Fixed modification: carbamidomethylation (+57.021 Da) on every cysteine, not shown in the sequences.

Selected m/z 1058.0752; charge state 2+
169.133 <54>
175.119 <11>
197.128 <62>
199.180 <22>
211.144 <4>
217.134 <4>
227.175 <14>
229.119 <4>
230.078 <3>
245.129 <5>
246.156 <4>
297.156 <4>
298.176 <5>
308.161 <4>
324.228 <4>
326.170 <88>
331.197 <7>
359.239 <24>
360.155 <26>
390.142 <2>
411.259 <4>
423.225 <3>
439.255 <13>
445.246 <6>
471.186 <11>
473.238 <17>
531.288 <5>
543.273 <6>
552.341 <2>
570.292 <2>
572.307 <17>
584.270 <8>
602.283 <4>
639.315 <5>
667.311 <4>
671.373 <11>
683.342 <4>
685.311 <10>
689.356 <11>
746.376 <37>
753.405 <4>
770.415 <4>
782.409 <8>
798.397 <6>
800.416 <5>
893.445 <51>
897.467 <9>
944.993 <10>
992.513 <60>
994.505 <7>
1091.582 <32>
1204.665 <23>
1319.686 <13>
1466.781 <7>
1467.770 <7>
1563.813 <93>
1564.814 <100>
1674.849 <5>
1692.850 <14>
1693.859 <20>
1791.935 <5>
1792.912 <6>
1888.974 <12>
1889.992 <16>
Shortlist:
1) IIPVEPFDLVVFGGTGDLAR: 0.99
PTMs: none
Error: -2.5 ppm
Explained intensity: 87%
Cleavages seen: 15 of 19
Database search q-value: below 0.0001
Source protein: Glucose-6-phosphate 1-dehydrogenase (zwf-1, Q5LRS7)
Organism: Ruegeria pomeroyi
Neutral mass: 2114.136 Da
Order not shown by the fragments: P6-F7, G14-T15, G16-D17
Peak annotations:
* 175.119 = y1
* 246.156 = y2
* 359.239 = y3
* 531.288 = y5
* 689.356 = y7
* 746.376 = y8
* 893.445 = y9
* 992.513 = y10
* 1091.582 = y11
* 1204.665 = y12
* 1319.686 = y13
* 1563.813 = y15
* 782.409 = y15++
* 1692.850 = y16
* 1791.935 = y17
* 1888.974 = y18
* 944.993 = y18++
* 227.175 = b2
* 324.228 = b3
* 552.341 = b5
* 1674.849 = y16-H2O
* 199.180 = a2
* 169.133 = internal PV-CO
* 197.128 = internal PV
* 211.144 = internal IP
* 217.134 = internal PF-CO
* 229.119 = internal VE
* 245.129 = internal PF
* 308.161 = internal PVE-H2O
* 326.170 = internal PVE
* 360.155 = internal PFD
* 423.225 = internal PVEP
* 439.255 = internal IPVE
* 473.238 = internal VEPF
* 570.292 = internal PVEPF
* 572.307 = internal PFDLV
* 671.373 = internal PFDLVV
* 1564.814 = y15 M+1
* 1693.859 = y16 M+1
* 1889.992 = y18 M+1

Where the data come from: Species listed for the study: Alteromonas macleodii and Ruegeria pomeroyi DSS-3. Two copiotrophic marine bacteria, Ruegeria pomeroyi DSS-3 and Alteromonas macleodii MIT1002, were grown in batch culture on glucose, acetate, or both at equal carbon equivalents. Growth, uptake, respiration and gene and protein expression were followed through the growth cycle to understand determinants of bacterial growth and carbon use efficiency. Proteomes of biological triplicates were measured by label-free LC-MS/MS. Experimental condition: strain: DSS-3; material: cells; medium: glucose + acetate. Digested with trypsin. Mass spectrometer used: Orbitrap Fusion.